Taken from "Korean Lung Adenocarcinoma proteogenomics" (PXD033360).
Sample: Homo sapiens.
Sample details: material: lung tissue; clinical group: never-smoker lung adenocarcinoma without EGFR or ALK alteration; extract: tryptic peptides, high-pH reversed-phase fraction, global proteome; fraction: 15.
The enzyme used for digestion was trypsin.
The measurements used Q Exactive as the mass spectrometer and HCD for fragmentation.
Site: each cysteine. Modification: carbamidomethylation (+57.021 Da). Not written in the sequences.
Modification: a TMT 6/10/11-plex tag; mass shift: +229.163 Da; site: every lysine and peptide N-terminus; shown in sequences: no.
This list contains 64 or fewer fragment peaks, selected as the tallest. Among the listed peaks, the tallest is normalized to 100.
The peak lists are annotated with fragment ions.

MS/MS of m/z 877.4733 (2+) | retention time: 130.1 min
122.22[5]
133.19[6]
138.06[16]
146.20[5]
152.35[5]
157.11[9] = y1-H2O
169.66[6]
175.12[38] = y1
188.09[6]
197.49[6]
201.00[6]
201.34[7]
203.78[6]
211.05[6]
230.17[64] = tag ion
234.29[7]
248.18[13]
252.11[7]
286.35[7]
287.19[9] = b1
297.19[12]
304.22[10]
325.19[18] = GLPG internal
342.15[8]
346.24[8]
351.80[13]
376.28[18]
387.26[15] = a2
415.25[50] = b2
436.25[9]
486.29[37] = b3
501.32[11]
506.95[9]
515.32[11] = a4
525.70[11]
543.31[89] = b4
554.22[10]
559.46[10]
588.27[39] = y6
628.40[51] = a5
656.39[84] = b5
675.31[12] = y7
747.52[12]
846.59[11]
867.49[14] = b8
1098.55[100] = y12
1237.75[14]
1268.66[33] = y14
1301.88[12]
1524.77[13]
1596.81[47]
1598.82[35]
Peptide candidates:
* GQAGLPGGLVSPGSGDR - 0.99
Modified residues: only the fixed ones
Molecular formula: C71[13C]4H125N22[15N]O25
Theoretical neutral mass: 1752.9322 Da
Error: -0.1 ppm
Explained intensity: 63%
Protein: Junctional cadherin 5-associated protein (JCAD, Q9P266)
Precursor neutral mass: 1752.932 Da
Residues whose order the peaks leave open: P6-G8, L9-V10, P12-D16